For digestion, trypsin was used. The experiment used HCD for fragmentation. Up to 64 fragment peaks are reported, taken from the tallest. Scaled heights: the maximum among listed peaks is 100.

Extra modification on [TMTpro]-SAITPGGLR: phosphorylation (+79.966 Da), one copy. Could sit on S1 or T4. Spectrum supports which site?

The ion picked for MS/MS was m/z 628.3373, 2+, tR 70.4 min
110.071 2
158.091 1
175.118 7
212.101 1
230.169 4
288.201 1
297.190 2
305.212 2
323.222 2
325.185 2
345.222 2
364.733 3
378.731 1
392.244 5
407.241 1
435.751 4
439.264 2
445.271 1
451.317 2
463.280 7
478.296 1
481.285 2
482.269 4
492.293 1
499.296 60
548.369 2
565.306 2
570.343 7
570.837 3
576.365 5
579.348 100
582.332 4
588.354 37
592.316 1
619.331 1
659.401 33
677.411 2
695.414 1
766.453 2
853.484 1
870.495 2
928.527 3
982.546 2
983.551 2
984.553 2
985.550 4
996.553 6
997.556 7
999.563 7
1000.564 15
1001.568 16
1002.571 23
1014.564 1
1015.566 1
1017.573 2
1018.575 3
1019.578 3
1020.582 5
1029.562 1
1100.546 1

The fragment evidence, b1+ at 392.244, b2+ at 463.280 and b3+ at 576.365, agrees with T4 but not with S1. Position of the modification: T4. Written out: [TMTpro]-SAIT[Phospho]PGGLR.

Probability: 99%
Annotated peaks: 175.118 is y1+, 288.201 is y2+, 345.222 is y3+, 499.296 is y5+, 392.244 is b1+, 463.280 is b2+, 576.365 is b3+, 158.091 is y1-NH3+, 482.269 is y5-NH3+, 582.332 is y6-H3PO4+, 695.414 is y7-H3PO4+, 766.453 is y8-H3PO4+, 445.271 is b2-H2O+, 659.401 is b4-H3PO4+, 870.495 is b7-H3PO4+, 548.369 is a3+, 579.348 is precursor-H3PO4++, 619.331 is precursor-H2O++, 212.101 is int PGG, 325.185 is int PGGL, 305.212 is intact tag